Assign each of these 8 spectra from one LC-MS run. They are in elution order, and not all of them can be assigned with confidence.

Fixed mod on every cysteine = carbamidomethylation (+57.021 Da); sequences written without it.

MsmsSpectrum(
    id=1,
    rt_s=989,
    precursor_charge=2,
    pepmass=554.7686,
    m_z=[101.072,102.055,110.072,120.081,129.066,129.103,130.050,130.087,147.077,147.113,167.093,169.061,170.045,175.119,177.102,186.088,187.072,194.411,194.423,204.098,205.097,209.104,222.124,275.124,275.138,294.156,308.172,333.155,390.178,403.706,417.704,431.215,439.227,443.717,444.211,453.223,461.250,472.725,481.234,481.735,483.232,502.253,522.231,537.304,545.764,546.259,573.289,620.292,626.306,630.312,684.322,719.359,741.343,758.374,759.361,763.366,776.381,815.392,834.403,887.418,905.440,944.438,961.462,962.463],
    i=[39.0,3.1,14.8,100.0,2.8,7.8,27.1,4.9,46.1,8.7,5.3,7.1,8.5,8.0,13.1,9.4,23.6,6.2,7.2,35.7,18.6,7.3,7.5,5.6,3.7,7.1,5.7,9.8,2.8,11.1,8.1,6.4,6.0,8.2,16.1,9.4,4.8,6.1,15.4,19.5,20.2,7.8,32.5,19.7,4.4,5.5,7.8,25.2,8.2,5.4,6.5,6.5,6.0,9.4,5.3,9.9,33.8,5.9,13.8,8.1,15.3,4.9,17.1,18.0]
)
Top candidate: FGQGVHHAAGQ 0.99
Modifications: none
Molecular formula: C48H69N17O14
Mass error: +1.5 ppm
Precursor neutral mass: 1107.523 Da
Fragment assignments:
| m/z | ion |
|---|---|
| 147.08 | y1+ |
| 204.10 | y2+ |
| 275.14 | y3+ |
| 483.23 | y5+ |
| 620.29 | y6+ |
| 719.36 | y7+ |
| 776.38 | y8+ |
| 961.46 | y10+ |
| 481.23 | y10++ |
| 205.10 | b2+ |
| 333.16 | b3+ |
| 390.18 | b4+ |
| 626.31 | b6+ |
| 763.37 | b7+ |
| 834.40 | b8+ |
| 417.70 | b8++ |
| 905.44 | b9+ |
| 453.22 | b9++ |
| 962.46 | b10+ |
| 481.74 | b10++ |
| 129.07 | y1-H2O+ |
| 130.05 | y1-NH3+ |
| 186.09 | y2-H2O+ |
| 187.07 | y2-NH3+ |
| 759.36 | y8-NH3+ |
| 472.73 | b10-H2O++ |
| 177.10 | a2+ |
| 545.76 | precursor-H2O++ |
| 546.26 | precursor-NH3++ |
| 209.10 | int HA |
| 275.12 | int HH |
| 294.16 | int GVH |
| 431.22 | int GVHH |
| 101.07 | imm Q |
| 110.07 | imm H |
| 120.08 | imm F |

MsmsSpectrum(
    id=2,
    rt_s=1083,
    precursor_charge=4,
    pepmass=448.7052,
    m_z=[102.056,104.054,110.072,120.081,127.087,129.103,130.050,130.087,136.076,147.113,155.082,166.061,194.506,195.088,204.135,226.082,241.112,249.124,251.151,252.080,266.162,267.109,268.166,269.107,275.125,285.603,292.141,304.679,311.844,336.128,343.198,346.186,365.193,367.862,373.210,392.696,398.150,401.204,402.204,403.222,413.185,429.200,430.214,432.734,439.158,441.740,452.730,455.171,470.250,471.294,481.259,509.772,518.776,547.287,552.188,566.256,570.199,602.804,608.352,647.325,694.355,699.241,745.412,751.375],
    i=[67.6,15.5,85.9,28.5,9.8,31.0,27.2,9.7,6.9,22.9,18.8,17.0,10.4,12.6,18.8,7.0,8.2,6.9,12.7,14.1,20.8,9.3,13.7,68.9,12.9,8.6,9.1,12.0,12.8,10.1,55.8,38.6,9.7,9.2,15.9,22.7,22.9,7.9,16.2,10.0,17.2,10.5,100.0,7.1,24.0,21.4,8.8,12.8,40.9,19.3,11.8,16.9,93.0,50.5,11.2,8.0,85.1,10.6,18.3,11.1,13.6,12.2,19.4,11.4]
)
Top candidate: MHEGDEGPGHHHKPGLG 0.99
Modifications: none
Molecular formula: C75H110N26O24S
Mass error: +0.6 ppm
Precursor neutral mass: 1790.792 Da
Fragment assignments:
| m/z | ion |
|---|---|
| 343.20 | y4+ |
| 471.29 | y5+ |
| 608.35 | y6+ |
| 304.68 | y6++ |
| 745.41 | y7+ |
| 373.21 | y7++ |
| 441.74 | y8++ |
| 470.25 | y9++ |
| 518.78 | y10++ |
| 346.19 | y10+++ |
| 547.29 | y11++ |
| 365.19 | y11+++ |
| 269.11 | b2+ |
| 398.15 | b3+ |
| 455.17 | b4+ |
| 570.20 | b5+ |
| 285.60 | b5++ |
| 699.24 | b6+ |
| 602.80 | y12-H2O++ |
| 552.19 | b5-H2O+ |
| 241.11 | a2+ |
| 127.09 | int GP-CO |
| 155.08 | int GP |
| 195.09 | int GH |
| 266.16 | int HK |
| 267.11 | int HE |
| 268.17 | int PGL |
| 275.13 | int HH |
| 292.14 | int PGH |
| 403.22 | int HHK |
| 429.20 | int PGHH |
| 439.16 | int HEGD |
| 566.26 | int PGHHH |
| 694.36 | int PGHHHK |
| 102.06 | imm E |
| 104.05 | imm M |
| 110.07 | imm H |

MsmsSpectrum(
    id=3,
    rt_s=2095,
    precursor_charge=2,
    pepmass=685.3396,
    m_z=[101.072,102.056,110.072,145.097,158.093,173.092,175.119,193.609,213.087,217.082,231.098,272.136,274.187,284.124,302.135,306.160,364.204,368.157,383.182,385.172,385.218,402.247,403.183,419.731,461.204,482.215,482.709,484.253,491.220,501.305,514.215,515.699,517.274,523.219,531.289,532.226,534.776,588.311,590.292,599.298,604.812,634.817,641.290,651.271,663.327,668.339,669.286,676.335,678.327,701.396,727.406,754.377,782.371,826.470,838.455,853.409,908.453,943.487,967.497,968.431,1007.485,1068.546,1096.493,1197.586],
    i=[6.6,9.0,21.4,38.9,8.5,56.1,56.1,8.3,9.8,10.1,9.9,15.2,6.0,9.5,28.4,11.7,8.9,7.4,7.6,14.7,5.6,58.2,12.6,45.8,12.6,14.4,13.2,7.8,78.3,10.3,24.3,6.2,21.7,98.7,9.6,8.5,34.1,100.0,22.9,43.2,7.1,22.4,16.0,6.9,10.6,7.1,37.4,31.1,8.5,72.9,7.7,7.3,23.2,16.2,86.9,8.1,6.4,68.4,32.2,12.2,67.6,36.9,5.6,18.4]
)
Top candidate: TAETQ[Deamidated]HIADQVR 0.99
Modifications: deamidation on Q5
Molecular formula: C56H92N18O22
Mass error: +0.9 ppm
Precursor neutral mass: 1368.665 Da
Fragment assignments:
| m/z | ion |
|---|---|
| 175.12 | y1+ |
| 274.19 | y2+ |
| 402.25 | y3+ |
| 517.27 | y4+ |
| 588.31 | y5+ |
| 701.40 | y6+ |
| 838.46 | y7+ |
| 419.73 | y7++ |
| 967.50 | y8+ |
| 484.25 | y8++ |
| 1068.55 | y9+ |
| 534.78 | y9++ |
| 1197.59 | y10+ |
| 599.30 | y10++ |
| 634.82 | y11++ |
| 173.09 | b2+ |
| 302.14 | b3+ |
| 403.18 | b4+ |
| 532.23 | b5+ |
| 669.29 | b6+ |
| 782.37 | b7+ |
| 853.41 | b8+ |
| 968.43 | b9+ |
| 1096.49 | b10+ |
| 158.09 | y1-NH3+ |
| 385.22 | y3-NH3+ |
| 590.29 | y10-H2O++ |
| 284.12 | b3-H2O+ |
| 385.17 | b4-H2O+ |
| 514.22 | b5-H2O+ |
| 651.27 | b6-H2O+ |
| 145.10 | a2+ |
| 641.29 | a6+ |
| 754.38 | a7+ |
| 676.34 | precursor-H2O++ |
| 213.09 | int ET-H2O |
| 231.10 | int ET |
| 368.16 | int TQ[Deamidated]H |
| 101.07 | imm Q |
| 102.06 | imm E |
| 110.07 | imm H |

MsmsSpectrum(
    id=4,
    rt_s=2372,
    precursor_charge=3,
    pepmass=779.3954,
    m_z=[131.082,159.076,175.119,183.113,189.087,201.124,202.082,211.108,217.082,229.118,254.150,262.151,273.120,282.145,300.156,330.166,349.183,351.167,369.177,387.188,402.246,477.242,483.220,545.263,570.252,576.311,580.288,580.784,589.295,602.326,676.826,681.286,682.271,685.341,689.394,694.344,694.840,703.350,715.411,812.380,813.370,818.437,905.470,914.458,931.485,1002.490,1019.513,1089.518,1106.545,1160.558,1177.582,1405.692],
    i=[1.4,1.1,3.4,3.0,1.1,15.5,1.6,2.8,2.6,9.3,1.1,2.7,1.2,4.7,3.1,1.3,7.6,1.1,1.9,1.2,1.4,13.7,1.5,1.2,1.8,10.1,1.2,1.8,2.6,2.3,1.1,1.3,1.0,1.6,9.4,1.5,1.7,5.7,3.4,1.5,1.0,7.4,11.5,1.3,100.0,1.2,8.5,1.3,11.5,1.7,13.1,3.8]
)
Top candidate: SKTEELNKEVASNSELVQSSR as its M+1 isotope 0.65; or SKTEELN[Deamidated]KEVASNSELVQSSR 0.25
A deamidated peptide is hard to tell from a heavier isotope of the unmodified one.
Precursor neutral mass: 2335.164 Da (M+1 peak)
Fragment assignments, assuming the first:
| m/z | ion |
|---|---|
| 175.12 | y1+ |
| 262.15 | y2+ |
| 349.18 | y3+ |
| 477.24 | y4+ |
| 576.31 | y5+ |
| 689.39 | y6+ |
| 818.44 | y7+ |
| 905.47 | y8+ |
| 1019.51 | y9+ |
| 1106.55 | y10+ |
| 1177.58 | y11+ |
| 589.30 | y11++ |
| 1405.69 | y13+ |
| 703.35 | y13++ |
| 1002.49 | y9-NH3+ |
| 1089.52 | y10-NH3+ |
| 545.26 | y10-NH3++ |
| 1160.56 | y11-NH3+ |
| 580.29 | y11-H2O++ |
| 580.78 | y11-NH3++ |
| 694.34 | y13-H2O++ |
| 694.84 | y13-NH3++ |
| 300.16 | b3-NH3+ |
| 131.08 | int AS-CO |
| 159.08 | int AS |
| 189.09 | int SE-CO |
| 201.12 | int EV-CO |
| 202.08 | int SN |
| 211.11 | int EV-H2O |
| 217.08 | int SE |
| 229.12 | int EV |
| 273.12 | int ASN |
| 330.17 | int SEL |
| 387.19 | int EVAS |

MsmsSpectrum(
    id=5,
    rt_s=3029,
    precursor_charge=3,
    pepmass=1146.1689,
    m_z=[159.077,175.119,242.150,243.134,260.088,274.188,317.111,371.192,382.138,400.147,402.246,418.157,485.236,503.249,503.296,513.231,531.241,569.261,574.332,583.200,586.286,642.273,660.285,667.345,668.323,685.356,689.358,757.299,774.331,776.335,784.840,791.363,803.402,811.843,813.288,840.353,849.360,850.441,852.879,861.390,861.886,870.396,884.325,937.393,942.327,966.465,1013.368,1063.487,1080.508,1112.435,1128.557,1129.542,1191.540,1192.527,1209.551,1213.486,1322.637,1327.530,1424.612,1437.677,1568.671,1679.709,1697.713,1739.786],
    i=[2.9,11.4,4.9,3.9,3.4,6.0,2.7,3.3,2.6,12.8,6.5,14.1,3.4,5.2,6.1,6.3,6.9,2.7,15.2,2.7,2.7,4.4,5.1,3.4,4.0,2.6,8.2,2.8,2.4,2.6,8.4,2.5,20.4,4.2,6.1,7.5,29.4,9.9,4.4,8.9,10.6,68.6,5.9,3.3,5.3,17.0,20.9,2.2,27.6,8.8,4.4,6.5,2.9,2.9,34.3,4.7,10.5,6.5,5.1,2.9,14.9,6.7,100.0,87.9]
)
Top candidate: [Carbamyl]-VPYSGWDFNDGKCKTGSGDIENYNDATQVR 0.90
Modifications: carbamylation on the N-terminus
Molecular formula: C146H214N42O53S
Mass error: -6.2 ppm
Precursor neutral mass: 3435.485 Da
Fragment assignments:
| m/z | ion |
|---|---|
| 175.12 | y1+ |
| 274.19 | y2+ |
| 402.25 | y3+ |
| 503.30 | y4+ |
| 574.33 | y5+ |
| 689.36 | y6+ |
| 803.40 | y7+ |
| 966.47 | y8+ |
| 1080.51 | y9+ |
| 1209.55 | y10+ |
| 1322.64 | y11+ |
| 791.36 | y14++ |
| 1739.79 | y16+ |
| 870.40 | y16++ |
| 1063.49 | y9-NH3+ |
| 1191.54 | y10-H2O+ |
| 1192.53 | y10-NH3+ |
| 861.39 | y16-H2O++ |
| 861.89 | y16-NH3++ |
| 159.08 | int TG |
| 243.13 | int IE |
| 260.09 | int SGD |
| 317.11 | int GSGD |

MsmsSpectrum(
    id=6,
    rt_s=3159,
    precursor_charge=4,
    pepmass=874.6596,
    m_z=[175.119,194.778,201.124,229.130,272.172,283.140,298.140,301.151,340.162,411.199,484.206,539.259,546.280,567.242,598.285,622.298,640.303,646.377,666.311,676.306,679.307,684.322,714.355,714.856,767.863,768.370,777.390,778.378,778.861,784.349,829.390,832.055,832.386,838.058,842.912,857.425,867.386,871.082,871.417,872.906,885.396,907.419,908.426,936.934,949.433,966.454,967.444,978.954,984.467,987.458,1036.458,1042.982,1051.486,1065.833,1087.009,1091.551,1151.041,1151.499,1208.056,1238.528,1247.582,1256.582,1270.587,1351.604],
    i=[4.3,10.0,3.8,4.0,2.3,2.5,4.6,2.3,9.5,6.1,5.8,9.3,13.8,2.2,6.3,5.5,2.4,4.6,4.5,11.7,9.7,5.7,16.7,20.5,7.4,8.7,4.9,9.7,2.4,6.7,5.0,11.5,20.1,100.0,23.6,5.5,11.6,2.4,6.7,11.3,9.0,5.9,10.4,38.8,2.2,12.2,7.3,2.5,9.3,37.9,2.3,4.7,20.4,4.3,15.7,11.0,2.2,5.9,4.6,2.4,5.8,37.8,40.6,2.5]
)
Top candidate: VSNPEAGETVPGGQAQTGASTESGRQEWSSTHPR 0.99
Modifications: none
Molecular formula: C143H223N47O56
Mass error: +1.3 ppm
Precursor neutral mass: 3494.609 Da
Fragment assignments:
| m/z | ion |
|---|---|
| 175.12 | y1+ |
| 272.17 | y2+ |
| 778.86 | y13++ |
| 829.39 | y14++ |
| 872.91 | y15++ |
| 908.43 | y16++ |
| 936.93 | y17++ |
| 987.46 | y18++ |
| 1051.49 | y19++ |
| 1087.01 | y20++ |
| 1151.04 | y21++ |
| 1208.06 | y23++ |
| 1256.58 | y24++ |
| 838.06 | y24+++ |
| 871.08 | y25+++ |
| 1065.83 | y31+++ |
| 301.15 | b3+ |
| 598.29 | b6+ |
| 784.35 | b8+ |
| 885.40 | b9+ |
| 984.47 | b10+ |
| 978.95 | y18-NH3++ |
| 1042.98 | y19-NH3++ |
| 1247.58 | y24-H2O++ |
| 283.14 | b3-H2O+ |
| 867.39 | b9-H2O+ |
| 966.45 | b10-H2O+ |
| 967.44 | b10-NH3+ |
| 201.12 | int TV |
| 298.14 | int PEA |
| 340.16 | int PGGQ |
| 411.20 | int PGGQA |
| 484.21 | int PEAGE |
| 539.26 | int PGGQAQ |
| 871.42 | y25+++ isotope |

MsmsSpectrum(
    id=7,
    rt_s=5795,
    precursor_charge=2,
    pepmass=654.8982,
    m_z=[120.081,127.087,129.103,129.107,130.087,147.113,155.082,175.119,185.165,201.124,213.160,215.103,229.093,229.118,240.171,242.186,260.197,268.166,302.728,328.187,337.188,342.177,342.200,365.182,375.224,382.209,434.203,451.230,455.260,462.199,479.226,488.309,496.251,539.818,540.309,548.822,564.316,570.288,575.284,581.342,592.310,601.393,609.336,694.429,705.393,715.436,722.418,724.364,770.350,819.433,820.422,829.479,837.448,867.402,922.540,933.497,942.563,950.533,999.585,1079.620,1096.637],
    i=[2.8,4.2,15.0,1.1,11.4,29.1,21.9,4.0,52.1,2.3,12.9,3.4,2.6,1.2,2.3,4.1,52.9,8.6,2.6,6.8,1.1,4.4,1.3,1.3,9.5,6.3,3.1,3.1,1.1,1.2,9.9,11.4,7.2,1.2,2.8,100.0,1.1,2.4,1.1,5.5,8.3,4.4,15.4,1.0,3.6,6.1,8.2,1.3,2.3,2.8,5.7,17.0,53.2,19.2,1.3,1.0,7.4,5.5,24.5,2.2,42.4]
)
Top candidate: VIPGLNNIIDIK 0.99
Modifications: none
Molecular formula: C60H105N15O17
Mass error: +0.4 ppm
Precursor neutral mass: 1307.782 Da
Fragment assignments:
| m/z | ion |
|---|---|
| 147.11 | y1+ |
| 260.20 | y2+ |
| 375.22 | y3+ |
| 488.31 | y4+ |
| 601.39 | y5+ |
| 715.44 | y6+ |
| 829.48 | y7+ |
| 942.56 | y8+ |
| 999.59 | y9+ |
| 1096.64 | y10+ |
| 548.82 | y10++ |
| 213.16 | b2+ |
| 129.10 | y1-H2O+ |
| 130.09 | y1-NH3+ |
| 242.19 | y2-H2O+ |
| 1079.62 | y10-NH3+ |
| 539.82 | y10-H2O++ |
| 540.31 | y10-NH3++ |
| 185.17 | a2+ |
| 127.09 | int PG-CO |
| 155.08 | int PG |
| 201.12 | int ID-CO |
| 229.09 | int NN |
| 229.12 | int ID |
| 268.17 | int IPG |
| 342.18 | int LNN |
| 382.21 | int PGLN |
| 455.26 | int LNNI |
| 496.25 | int PGLNN |
| 609.34 | int PGLNNI |

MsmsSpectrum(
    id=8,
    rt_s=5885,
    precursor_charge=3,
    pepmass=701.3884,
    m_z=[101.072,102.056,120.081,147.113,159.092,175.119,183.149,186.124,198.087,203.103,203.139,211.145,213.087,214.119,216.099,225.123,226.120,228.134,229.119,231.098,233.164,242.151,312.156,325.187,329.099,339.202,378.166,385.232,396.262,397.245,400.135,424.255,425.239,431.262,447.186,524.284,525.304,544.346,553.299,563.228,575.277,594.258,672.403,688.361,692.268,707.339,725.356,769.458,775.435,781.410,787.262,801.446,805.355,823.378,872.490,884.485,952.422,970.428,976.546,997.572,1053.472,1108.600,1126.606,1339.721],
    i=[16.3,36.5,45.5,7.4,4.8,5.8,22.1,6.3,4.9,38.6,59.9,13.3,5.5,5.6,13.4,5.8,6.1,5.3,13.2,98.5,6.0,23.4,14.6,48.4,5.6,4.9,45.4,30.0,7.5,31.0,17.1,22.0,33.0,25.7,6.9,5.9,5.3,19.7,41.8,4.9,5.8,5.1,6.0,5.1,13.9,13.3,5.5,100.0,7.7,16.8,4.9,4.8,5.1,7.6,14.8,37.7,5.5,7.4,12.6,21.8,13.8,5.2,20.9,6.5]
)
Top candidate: [Gln->pyro-Glu]-QSLLQPLNVEIDPQIGQVK 0.99
Modifications: cyclisation to pyroglutamate on the N-terminus
Molecular formula: C94H156N24O30
Mass error: +0.7 ppm
Precursor neutral mass: 2101.143 Da
Fragment assignments:
| m/z | ion |
|---|---|
| 147.11 | y1+ |
| 431.26 | y4+ |
| 544.35 | y5+ |
| 672.40 | y6+ |
| 769.46 | y7+ |
| 385.23 | y7++ |
| 884.49 | y8+ |
| 997.57 | y9+ |
| 1126.61 | y10+ |
| 1339.72 | y12+ |
| 775.44 | y14++ |
| 312.16 | b3+ |
| 425.24 | b4+ |
| 553.30 | b5+ |
| 976.55 | b9+ |
| 1108.60 | y10-H2O+ |
| 397.25 | a4+ |
| 525.30 | a5+ |
| 325.19 | int PLN |
| 339.20 | int LQP |
| 424.26 | int PLNV |
| 524.28 | int PQIGQ |
| 101.07 | imm Q |
| 102.06 | imm E |

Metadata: The analysed material came from Homo sapiens. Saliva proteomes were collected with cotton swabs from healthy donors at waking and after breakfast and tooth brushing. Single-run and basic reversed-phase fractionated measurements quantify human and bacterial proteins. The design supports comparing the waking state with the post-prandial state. The sample: material: saliva; clinical group: healthy; fraction: 5. Fragmentation was done with HCD.